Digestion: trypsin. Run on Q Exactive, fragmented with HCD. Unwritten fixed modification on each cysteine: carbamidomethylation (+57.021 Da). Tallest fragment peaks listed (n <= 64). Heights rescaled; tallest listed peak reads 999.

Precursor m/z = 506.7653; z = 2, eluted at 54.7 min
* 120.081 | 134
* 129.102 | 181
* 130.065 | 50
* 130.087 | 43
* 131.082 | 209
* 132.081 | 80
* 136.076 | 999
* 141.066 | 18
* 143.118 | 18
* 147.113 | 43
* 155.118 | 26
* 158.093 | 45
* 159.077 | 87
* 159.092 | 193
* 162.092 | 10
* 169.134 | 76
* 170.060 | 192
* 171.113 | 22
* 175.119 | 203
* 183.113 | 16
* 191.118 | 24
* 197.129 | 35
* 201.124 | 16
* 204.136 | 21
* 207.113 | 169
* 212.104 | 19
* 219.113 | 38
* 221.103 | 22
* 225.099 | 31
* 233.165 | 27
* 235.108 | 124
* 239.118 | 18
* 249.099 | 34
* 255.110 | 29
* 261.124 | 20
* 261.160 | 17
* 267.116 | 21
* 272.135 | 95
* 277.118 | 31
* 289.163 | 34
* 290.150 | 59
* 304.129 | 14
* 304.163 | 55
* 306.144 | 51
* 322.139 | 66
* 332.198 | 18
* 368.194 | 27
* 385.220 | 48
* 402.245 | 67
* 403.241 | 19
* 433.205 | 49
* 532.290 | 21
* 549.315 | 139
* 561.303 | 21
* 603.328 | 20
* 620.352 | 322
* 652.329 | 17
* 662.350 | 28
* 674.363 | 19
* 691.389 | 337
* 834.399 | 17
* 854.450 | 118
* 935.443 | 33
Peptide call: SAYAAFLNR
ID confidence: 99%
Modifications: none | Elemental formula: C46H69N13O13 | Calculated monoisotopic mass: 1011.5138 Da | Precursor error: +2.2 ppm | Bond coverage: 7 of 8 | Measured neutral mass: 1011.516 Da | Peptide ends: one end was not made by the enzyme | Order not fixed by the main ion series: S1-A2
Ions assigned: 120.081 (F immonium) | 131.082 (a2) | 136.076 (Y immonium) | 141.066 (b2-18) | 158.093 (y1-17) | 159.077 (b2) | 175.119 (y1) | 191.118 (int(AF-28)) | 207.113 (int(AY-28)) | 219.113 (int(AF)) | 233.165 (int(FL-28)) | 235.108 (int(AY)) | 261.160 (int(FL)) | 272.135 (y2-17) | 289.163 (y2) | 290.150 (int(AAF)) | 304.129 (b3-18) | 306.144 (int(AYA)) | 322.139 (b3) | 332.198 (int(AFL)) | 385.220 (y3-17) | 402.245 (y3) | 532.290 (y4-17) | 549.315 (y4) | 603.328 (y5-17) | 620.352 (y5) | 674.363 (y6-17) | 691.389 (y6) | 854.450 (y7)